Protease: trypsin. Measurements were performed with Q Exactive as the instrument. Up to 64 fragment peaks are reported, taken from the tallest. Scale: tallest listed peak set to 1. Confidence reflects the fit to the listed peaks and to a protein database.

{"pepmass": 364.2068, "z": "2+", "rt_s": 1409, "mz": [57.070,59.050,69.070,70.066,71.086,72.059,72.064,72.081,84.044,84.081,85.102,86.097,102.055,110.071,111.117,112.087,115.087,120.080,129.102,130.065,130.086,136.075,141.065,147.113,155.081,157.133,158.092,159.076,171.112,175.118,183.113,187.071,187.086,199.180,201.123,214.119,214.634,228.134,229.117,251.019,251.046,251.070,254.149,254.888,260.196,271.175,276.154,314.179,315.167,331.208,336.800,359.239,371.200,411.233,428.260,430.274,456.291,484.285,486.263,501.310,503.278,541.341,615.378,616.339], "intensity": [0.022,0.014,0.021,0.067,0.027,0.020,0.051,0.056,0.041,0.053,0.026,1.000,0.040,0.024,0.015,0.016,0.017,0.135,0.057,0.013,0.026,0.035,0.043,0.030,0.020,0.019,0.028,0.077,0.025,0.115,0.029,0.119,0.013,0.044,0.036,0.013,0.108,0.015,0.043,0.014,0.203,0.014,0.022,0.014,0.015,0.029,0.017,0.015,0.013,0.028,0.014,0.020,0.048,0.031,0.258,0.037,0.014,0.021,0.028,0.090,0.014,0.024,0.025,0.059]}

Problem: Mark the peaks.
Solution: y1 +R at 175.118, y3 +GV at 331.208, y4 +P at 428.260, y4 2+ at 214.634, y5 +I at 541.341, y5 2+ at 271.175, b2 +GE at 187.071, y1-NH3 at 158.092, y3-NH3 at 314.179, y4-NH3 at 411.233, a2 at 159.076, int(PG) at 155.081, int(PGV) at 254.149, imm P at 70.066, imm V at 72.081, imm E-H2O at 84.044, imm L/I at 86.097, imm E at 102.055, imm R-NH3 at 112.087

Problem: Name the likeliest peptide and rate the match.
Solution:
  GEIPGVR: strong, 90%

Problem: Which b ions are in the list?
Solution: b2.

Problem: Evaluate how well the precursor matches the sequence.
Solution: Expected m/z 364.2085; deviation -4.7 ppm.

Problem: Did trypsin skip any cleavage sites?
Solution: No.